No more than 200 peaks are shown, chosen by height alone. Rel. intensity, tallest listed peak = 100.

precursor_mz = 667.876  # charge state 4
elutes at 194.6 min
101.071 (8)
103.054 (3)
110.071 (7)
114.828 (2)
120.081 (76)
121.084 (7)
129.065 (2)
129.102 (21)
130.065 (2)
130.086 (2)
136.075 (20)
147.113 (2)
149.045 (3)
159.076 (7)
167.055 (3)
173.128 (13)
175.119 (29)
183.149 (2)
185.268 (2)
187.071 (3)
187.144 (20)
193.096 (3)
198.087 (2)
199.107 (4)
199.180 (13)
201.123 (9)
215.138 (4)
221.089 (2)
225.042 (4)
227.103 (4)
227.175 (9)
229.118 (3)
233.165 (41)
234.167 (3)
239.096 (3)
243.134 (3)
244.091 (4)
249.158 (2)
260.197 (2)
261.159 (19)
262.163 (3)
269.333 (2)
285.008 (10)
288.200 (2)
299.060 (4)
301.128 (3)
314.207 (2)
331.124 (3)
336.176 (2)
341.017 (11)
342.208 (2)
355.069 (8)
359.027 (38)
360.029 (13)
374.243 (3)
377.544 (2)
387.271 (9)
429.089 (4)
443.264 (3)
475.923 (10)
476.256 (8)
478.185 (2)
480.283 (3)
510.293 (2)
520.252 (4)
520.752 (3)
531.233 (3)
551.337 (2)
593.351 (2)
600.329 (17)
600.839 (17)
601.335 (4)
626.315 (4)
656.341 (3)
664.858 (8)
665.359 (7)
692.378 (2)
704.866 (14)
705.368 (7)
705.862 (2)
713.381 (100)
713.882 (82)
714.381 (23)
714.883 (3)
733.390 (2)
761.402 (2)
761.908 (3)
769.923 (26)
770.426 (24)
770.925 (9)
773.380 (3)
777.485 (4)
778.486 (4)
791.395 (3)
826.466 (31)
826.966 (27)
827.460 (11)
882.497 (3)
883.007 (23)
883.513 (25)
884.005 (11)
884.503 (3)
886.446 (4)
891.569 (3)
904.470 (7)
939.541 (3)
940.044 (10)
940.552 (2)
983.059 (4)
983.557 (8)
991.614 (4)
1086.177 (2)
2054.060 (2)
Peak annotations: 713.381 (y11 2+); 713.882 (y11 2+ M+1); 120.081 (Imm-F); 233.165 (a2); 826.466 (y13 2+); 175.119 (y1); 826.966 (y13 2+ M+1); 769.923 (y12 2+); 883.513 (y14 2+ M+1); 770.426 (y12 2+ M+1); 714.381 (y11 2+ M+2); 883.007 (y14 2+); 136.075 (Imm-Y); 261.159 (b2); 600.329 (y9 2+); 704.866 (y11-NH3 2+); 199.180 (int. LL-CO); 173.128 (int. LS-CO); 827.460 (y13 2+ M+2); 475.923 (y11 3+); 387.271 (y3); 227.175 (int. LL); 201.123 (int. LS); 770.925 (y12 2+ M+2); 476.256 (y11 3+ M+1); 101.071 (Imm-Q); 664.858 (y10 2+); 983.557 (y16 2+ M+1); 665.359 (y10 2+ M+1); 110.071 (Imm-H); 121.084 (Imm-F M+1); 705.368 (y11-NH3 2+ M+1); 904.470 (b8); 227.103 (int. PE); 983.059 (y16 2+); 244.091 (int. DQ); 199.107 (int. PE-CO); 443.264 (b4-H2O); 229.118 (int. VE); 234.167 (a2 M+1); 374.243 (b3); 939.541 (y15 2+); 714.883 (y11 2+ M+3); 301.128 (int. YH); 773.380 (b7-H2O); 262.163 (b2 M+1); 656.341 (y10-NH3 2+); 791.395 (b7); 331.124 (int. SDQ); 314.207 (int. LLS); 761.402 (b19 3+); 510.293 (y8-NH3 2+); 288.200 (y2)
Candidate: FLLSDQSLLLLPEYHQRVEVLR (confidence 99%)
Modifications: none; Cleavages seen: 13 of 21; Protein: Superkiller complex protein 2 (SKIC2, Q15477); Organism: Homo sapiens; Residues the ladder does not order: F1-L2, S4-Q6, Y14-E19

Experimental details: Sample species: Homo sapiens. Experimental condition: material: primary fibroblasts; treatment: untreated control; extract: nuclear protein fraction; method: LC-MS/MS Q Exactive, data-dependent, label-free. Protease: trypsin. Fragmented using HCD.